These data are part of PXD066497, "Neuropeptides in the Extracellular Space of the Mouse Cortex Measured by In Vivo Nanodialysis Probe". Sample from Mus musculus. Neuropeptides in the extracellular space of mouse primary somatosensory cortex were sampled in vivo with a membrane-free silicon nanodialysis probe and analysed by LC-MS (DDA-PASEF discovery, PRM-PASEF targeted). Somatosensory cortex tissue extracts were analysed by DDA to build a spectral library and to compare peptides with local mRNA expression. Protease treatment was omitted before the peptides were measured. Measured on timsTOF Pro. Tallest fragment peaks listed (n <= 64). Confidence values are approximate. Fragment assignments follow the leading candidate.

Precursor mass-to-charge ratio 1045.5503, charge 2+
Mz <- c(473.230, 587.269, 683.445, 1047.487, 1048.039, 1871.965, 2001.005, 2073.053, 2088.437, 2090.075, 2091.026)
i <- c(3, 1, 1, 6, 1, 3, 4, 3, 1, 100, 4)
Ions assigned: 473.23 -> y5, 587.27 -> y6 +N, 683.45 -> b6, 2001.01 -> b19, 2090.08 -> parent
Proposed sequence: KVDKVIQAQTAYSANPASQA
Reliability: 60%
Alternatives: none of these (40%)
Measured neutral mass: 2089.086 Da